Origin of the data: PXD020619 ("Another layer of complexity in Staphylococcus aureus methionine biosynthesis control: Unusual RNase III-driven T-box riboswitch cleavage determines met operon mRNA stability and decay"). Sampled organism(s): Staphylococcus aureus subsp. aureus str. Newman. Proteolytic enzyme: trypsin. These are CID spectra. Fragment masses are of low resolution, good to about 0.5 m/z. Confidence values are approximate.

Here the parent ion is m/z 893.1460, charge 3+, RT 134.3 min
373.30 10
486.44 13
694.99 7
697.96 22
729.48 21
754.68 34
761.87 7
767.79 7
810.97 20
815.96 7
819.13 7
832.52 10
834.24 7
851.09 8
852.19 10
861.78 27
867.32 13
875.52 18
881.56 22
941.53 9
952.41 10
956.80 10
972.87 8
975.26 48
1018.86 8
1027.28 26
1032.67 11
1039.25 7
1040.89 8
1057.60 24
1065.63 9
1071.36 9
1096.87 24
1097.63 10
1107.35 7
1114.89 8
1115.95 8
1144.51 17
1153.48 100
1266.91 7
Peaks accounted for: 1153.48 b19²⁺ | 975.26 b16²⁺ | 754.68 b12²⁺ | 861.78 b14²⁺ | 1057.60 y9 | 1096.87 b18²⁺ | 697.96 b11²⁺ or y12-H2O²⁺ | 729.48 y6 | 810.97 b13²⁺ | 875.52 b7 | 486.44 y4 | 1032.67 b17²⁺ | 373.30 y3 | 1107.35 y19-H2O²⁺
Ranking:
1. (cam)-YILGQDKYQVELLTNLDQLPTR - tentative
2. YILGQDK(cam)YQVELLTNLDQLPTR - doubtful
3. YILGQD(cam)KYQVELLTNLDQLPTR - doubtful
The doubt is over which residue is modified.